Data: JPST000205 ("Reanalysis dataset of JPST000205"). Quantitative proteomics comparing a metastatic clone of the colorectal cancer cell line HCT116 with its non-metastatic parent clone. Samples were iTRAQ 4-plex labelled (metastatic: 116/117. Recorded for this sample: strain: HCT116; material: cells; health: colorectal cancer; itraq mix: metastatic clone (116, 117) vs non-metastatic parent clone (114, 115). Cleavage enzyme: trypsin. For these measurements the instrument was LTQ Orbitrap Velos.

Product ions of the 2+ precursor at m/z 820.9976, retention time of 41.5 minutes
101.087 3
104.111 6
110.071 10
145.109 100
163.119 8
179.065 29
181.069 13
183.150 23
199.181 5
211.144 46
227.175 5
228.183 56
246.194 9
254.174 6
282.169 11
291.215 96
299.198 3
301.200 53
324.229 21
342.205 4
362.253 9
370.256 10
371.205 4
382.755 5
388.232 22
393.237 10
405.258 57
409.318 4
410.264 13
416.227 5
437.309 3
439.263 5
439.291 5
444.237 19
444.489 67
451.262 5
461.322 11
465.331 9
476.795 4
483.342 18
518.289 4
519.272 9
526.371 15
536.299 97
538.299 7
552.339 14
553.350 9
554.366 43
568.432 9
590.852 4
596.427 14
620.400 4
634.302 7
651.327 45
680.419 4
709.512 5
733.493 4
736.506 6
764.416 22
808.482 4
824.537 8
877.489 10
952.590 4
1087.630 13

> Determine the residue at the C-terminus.
Lysine, K.

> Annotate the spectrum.
291.215 (y1 +K[+144.1021]); 405.258 (y2 +N); 536.299 (y3 +M); 651.327 (y4 +D); 764.416 (y5 +I); 877.489 (y6 +L); 1087.630 (y8 +PL); 680.419 (y9^2 +K[+144.1021]); 282.169 (b1 +[+144.1021]-H); 554.366 (b2 +K[+144.1021]); 553.350 (b7^2); 388.232 (y2-NH3); 518.289 (y3-H2O); 519.272 (y3-NH3); 634.302 (y4-NH3); 254.174 (a1); 526.371 (a2); 183.150 (PL-CO internal); 199.181 (LL-CO internal); 211.144 (PL internal); 227.175 (LL internal); 324.229 (PLL internal); 342.205 (LID internal); 370.256 (K[+144.1021]P internal); 437.309 (PLLI internal); 483.342 (K[+144.1021]PL internal); 552.339 (PLLID internal); 596.427 (K[+144.1021]PLL internal); 110.071 (immonium H); 145.109 (intact tag)

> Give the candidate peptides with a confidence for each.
{"[+144.1021]-HK[+144.1021]PLLIDMNK[+144.1021]": "99%"}

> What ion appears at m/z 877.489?
mz=877.489; ion=y6; description=the last 6 residues (LIDMNK), charge 1+

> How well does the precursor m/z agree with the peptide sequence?
The calculated m/z comes out at 820.9977, for an error of -0.2 ppm.